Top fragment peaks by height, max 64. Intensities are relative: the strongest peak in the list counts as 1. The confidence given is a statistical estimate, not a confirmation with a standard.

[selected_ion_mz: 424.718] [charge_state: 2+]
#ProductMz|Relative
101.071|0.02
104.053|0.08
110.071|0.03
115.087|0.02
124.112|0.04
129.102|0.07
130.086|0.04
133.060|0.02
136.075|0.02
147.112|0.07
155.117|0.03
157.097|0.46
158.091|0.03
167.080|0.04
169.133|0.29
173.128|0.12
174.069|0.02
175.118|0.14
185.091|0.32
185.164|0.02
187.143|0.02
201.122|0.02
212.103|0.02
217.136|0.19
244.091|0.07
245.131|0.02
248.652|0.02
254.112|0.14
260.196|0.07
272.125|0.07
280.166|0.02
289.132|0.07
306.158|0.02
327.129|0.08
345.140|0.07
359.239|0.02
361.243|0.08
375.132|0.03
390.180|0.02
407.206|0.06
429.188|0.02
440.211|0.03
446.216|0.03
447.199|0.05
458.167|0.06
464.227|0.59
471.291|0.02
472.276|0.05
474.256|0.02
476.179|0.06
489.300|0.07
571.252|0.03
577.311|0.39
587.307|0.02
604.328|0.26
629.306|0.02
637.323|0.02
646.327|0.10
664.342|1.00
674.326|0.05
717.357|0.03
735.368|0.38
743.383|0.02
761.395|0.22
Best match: SPSLGTMR, probability 0.99
Mods: none
Monoisotopic mass: 847.4222 Da
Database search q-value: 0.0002
Taxon: Homo sapiens
Order not fixed by the main ion series: none
Assigned peaks:
m/z 175.118: y1 +R
m/z 306.158: y2 +M
m/z 407.206: y3 +T
m/z 464.227: y4 +G
m/z 577.311: y5 +L
m/z 664.342: y6 +S
m/z 761.395: y7 +P
m/z 185.091: b2 +SP
m/z 272.125: b3 +S
m/z 158.091: y1-NH3
m/z 289.132: y2-NH3
m/z 390.180: y3-NH3
m/z 446.216: y4-H2O
m/z 447.199: y4-NH3
m/z 646.327: y6-H2O
m/z 743.383: y7-H2O
m/z 167.080: b2-H2O
m/z 254.112: b3-H2O
m/z 157.097: a2
m/z 173.128: int SL-CO
m/z 201.122: int SL
m/z 104.053: immonium M

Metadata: Sample organism: Homo sapiens. Recorded for this sample: strain: peripheral blood mononuclear cells; material: whole cell lysate; extract: affinity pull-down on immobilised UNC0965 (biotinylated UNC0638). Digestion was done with trypsin. The data come from Q Exactive. These are deconvoluted peaks, so an ion of higher charge, the precursor included, can appear at its 1+ m/z.